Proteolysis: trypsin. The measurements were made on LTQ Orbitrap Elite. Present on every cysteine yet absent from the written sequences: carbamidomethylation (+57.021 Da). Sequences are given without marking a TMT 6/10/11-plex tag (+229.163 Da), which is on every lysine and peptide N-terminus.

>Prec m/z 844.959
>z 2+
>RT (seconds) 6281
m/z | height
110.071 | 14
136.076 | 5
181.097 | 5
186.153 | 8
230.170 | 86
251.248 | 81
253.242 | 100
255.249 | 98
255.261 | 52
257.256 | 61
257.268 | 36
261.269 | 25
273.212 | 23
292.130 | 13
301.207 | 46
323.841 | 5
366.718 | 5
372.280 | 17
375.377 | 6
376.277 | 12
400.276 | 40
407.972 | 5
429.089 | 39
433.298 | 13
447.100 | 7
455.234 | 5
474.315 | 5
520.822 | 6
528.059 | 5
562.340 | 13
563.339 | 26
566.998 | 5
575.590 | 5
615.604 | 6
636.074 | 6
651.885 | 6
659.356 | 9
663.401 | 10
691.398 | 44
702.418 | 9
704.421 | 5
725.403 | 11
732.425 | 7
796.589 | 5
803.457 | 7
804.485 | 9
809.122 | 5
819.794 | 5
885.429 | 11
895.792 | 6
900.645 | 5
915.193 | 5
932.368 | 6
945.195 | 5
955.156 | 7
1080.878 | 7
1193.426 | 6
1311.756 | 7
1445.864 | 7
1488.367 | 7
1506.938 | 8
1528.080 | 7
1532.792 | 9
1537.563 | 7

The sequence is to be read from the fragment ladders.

The neutral mass of the precursor (m/z 844.959, 2+) is 1687.903 Da.

Stepping through the y ions from the C-terminus, beginning from water plus a proton (19.018):
y1 376.277: +357.259 = K(+229.16)
y2 433.298: +57.021 = G
y3 562.340: +129.042 = E
y4 725.403: +163.063 = Y
y5 885.429: +160.026 = C(+57.02)
The whole peptide (MH+) lies 803.48 above the last y ion, matching residues left unassigned

b series, read from the N-terminus, beginning at a proton (1.007):
b1 301.207: +300.200 = A with the terminal +229.16
b2 400.276: +99.069 = V
b3 563.339: +163.063 = Y
b4 691.398: +128.059 = Q
b5 804.485: +113.087 = L/I

Match = AVYQICYEGK, mass (calc.) = 1687.901 Da. Telling L from I takes more than these masses.

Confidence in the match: firm, 99%
Peak labels:
imm(Y)	136.076
tag ion	230.170
a1	273.212
b1	301.207
a2	372.280
y1	376.277
b2	400.276
y2	433.298
y3	562.340
b3	563.339
a4	663.401
b4	691.398
y4	725.403
b5	804.485
y5	885.429